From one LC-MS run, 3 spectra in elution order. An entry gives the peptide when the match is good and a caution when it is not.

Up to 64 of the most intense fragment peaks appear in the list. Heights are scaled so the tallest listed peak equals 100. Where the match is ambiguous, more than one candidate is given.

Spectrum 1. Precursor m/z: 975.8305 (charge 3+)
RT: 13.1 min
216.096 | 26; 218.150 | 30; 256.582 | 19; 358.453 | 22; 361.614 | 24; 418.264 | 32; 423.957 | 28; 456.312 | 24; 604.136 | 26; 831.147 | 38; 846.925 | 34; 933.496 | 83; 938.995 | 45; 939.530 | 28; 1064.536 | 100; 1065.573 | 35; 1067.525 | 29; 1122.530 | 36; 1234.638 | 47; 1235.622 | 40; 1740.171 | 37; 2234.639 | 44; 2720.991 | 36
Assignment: KLDTLSYN[Deamidated]DALIGDIEVMDDTAISLAK (fair, 70%) / none of these (speculative, 30%)
Annotation: 218.150: y2, 418.264: y4, 933.496: y9, 1064.536: y10, 1234.638: y23++, 1122.530: b10, 1235.622: b11

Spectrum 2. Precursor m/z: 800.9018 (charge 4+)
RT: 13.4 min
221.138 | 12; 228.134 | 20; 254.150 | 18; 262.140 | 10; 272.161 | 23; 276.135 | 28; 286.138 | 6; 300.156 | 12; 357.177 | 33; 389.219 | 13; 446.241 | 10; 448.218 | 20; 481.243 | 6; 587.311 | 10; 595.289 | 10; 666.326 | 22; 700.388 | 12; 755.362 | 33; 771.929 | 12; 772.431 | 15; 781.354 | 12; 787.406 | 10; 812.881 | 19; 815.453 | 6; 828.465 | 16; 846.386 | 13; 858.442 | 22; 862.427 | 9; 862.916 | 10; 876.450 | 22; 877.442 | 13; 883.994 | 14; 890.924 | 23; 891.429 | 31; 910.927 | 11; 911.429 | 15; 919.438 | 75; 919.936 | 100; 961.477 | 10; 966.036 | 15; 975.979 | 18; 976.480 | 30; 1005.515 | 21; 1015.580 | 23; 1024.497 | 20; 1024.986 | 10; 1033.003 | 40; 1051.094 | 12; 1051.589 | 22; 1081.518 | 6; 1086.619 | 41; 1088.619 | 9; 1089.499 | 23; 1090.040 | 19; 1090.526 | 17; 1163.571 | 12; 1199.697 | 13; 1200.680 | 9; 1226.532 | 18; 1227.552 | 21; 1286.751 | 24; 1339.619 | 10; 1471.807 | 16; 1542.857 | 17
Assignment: VATLTDFGAFLNLGGVDGLLHNH[Carbamidomethyl]DAFWDK (tentative, 60%) / VATLTDFGAFLNLGGVDGLLH[Carbamidomethyl]NHDAFWDK (speculative, 15%) / none of these (speculative, 25%)
These differ only in where the modification sits.
Annotation under the best match: 262.140: y2, 448.218: y3, 595.289: y4, 666.326: y5, 781.354: y6, 1226.532: y9, 1339.619: y10, 755.362: y12++, 812.881: y13++, 890.924: y15++, 919.438: y16++, 975.979: y17++, 1033.003: y18++, 272.161: b3, 876.450: b9, 910.927: y16-NH3++, 1024.497: y18-NH3++, 254.150: b3-H2O, 787.406: b8-H2O, 858.442: b9-H2O, 1005.515: b10-H2O, 228.134: int(LN), 276.135: int(FGA), 286.138: int(DGL), 389.219: int(GAFL), 446.241: int(AFLN), 877.442: b9 M+1, 891.429: y15++ M+1, 911.429: y16-NH3++ M+1, 919.936: y16++ M+1, 976.480: y17++ M+1, 1024.986: y18-NH3++ M+1, 1227.552: y9 M+1

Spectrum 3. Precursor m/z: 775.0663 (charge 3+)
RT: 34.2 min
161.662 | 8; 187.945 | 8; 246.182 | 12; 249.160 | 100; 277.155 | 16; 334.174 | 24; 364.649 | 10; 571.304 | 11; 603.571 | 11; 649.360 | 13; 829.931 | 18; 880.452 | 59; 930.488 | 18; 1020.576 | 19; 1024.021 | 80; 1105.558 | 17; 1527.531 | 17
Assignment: LYGMVTLDQIH[Carbamidomethyl]EIMQTFVK (speculative, 20%) / LYGMVTLDQIHEIM[Carbamidomethyl]QTFVK (speculative, 10%) / none of these (fair, 70%)
These differ only in where the modification sits.
Annotation under the best match: 246.182: y2, 829.931: y13++, 880.452: y14++, 1024.021: y17++, 1105.558: y18++, 277.155: b2, 334.174: b3, 249.160: a2

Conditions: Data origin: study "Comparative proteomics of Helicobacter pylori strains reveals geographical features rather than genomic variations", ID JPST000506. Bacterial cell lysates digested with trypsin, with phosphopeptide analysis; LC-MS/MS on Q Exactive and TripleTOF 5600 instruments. The sample: organism: Helicobacter pylori. Cleavage enzyme: trypsin.